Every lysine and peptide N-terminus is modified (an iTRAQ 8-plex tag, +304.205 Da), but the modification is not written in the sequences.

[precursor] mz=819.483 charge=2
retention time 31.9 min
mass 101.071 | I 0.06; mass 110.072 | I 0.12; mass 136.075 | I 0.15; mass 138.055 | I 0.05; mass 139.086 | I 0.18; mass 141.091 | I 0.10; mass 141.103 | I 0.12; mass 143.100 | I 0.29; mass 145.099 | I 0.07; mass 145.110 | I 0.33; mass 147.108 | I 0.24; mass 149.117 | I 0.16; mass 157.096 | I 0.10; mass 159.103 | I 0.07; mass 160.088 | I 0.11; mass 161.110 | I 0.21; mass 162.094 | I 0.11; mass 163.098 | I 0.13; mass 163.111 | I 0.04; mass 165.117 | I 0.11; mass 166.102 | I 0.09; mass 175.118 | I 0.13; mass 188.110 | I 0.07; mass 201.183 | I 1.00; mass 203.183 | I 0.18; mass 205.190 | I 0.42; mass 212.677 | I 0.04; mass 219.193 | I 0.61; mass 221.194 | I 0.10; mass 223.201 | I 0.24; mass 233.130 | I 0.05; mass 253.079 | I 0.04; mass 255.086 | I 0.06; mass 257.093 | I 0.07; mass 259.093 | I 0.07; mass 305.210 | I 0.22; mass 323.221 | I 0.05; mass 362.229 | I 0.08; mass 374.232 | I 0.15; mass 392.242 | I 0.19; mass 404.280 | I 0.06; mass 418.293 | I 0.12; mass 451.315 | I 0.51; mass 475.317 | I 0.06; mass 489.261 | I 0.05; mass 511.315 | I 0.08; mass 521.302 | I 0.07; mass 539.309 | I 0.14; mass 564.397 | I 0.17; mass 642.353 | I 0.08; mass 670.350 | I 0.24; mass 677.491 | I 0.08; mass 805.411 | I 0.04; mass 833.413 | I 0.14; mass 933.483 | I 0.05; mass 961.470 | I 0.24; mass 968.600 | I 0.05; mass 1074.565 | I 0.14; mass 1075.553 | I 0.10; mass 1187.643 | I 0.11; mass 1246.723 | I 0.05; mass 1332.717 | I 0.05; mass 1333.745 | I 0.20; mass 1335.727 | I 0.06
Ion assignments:
451.315 y(1) +K
564.397 y(2) +L
677.491 y(3) +L
968.600 y(5) +YQ
1246.723 y(7) +FM
392.242 b(1) +S
539.309 b(2) +F
670.350 b(3) +M
833.413 b(4) +Y
961.470 b(5) +Q
1074.565 b(6) +L
1187.643 b(7) +L
521.302 b(2)-H2O
511.315 a(2)
642.353 a(3)
101.071 imm Q
136.075 imm Y
305.210 whole tag
Candidates:
  SFMYQLLK: 99%
Monoisotopic mass: 1636.9472 Da
Intensity explained: 28%
Bonds covered: 7 of 7
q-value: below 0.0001
Measured neutral mass: 1636.951 Da
Order taken from the database: none

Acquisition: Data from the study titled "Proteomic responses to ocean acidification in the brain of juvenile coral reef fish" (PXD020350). Sample organism: Acanthochromis polyacanthus. The digestion used trypsin. MS used: Q Exactive HF.